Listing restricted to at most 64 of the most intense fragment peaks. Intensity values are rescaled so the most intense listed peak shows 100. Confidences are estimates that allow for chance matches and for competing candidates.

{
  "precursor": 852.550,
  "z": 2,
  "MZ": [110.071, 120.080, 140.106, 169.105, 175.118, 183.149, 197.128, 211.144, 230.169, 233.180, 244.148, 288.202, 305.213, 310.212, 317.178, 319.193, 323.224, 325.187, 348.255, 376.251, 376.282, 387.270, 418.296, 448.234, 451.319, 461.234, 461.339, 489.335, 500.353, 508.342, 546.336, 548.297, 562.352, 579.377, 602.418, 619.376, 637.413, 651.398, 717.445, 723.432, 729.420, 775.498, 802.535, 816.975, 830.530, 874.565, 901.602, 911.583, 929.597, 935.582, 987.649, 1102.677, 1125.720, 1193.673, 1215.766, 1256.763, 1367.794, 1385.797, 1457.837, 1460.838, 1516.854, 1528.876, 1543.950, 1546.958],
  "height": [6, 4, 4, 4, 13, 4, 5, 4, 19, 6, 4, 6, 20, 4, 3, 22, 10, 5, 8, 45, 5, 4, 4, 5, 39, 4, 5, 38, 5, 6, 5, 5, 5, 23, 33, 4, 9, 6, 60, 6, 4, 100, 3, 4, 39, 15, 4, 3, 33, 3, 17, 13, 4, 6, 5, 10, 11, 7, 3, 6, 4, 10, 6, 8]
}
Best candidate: (+304.21)-ALLN(+0.98)LVPVQK(+304.21)
Reliability: high
Lower-ranked matches: none
Mods: a TMTpro tag on the N-terminus, deamidation on N4 and a TMTpro tag on K10 | Molecular formula: C67[13C]14H140N14[15N]4O20 | Theoretical neutral mass: 1703.0842 Da | Intensity explained: 67% | From protein: Band 3 anion transport protein (Slc4a1, P04919) | Species: Mus musculus | Observed mass: 1703.085 Da | Order not shown by the fragments: P7-V8
Ion assignments:
m/z 775.498: y4
m/z 717.445: b4
m/z 376.251: b1
m/z 830.530: b5
m/z 451.319: y1
m/z 489.335: b2
m/z 929.597: b6
m/z 602.418: b3
m/z 579.377: y2
m/z 305.213: cleaved tag
m/z 987.649: y6
m/z 874.565: y5
m/z 1102.677: y7
m/z 348.255: a1
m/z 325.187: int PVQ
m/z 197.128: int VP
m/z 562.352: y2-NH3
m/z 461.339: a2
m/z 1215.766: y8
m/z 310.212: int LVP
m/z 1125.720: b8
m/z 901.602: a6
m/z 802.535: a5
m/z 911.583: b6-H2O

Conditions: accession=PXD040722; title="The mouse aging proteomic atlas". The analysed material came from Mus musculus. Proteomic atlas of aging across eight mouse tissues (aorta, brain, heart, kidney, liver, lung, gastrocnemius muscle, abdominal skin) from male mice aged 6, 15, 24 and 30 months, with 4 biological replicates per age. Whole-tissue lysates and, for five tissues, a low-soluble protein-enriched fraction were analysed with TMT16plex labelling, so each multiplexed run combines all ages. The sample: strain: C57BL/6J; genotype: wild type; mixed in run: ages 6, 15, 24 and 30 months. For digestion, trypsin was used. Instrument for these spectra: Orbitrap Fusion Lumos.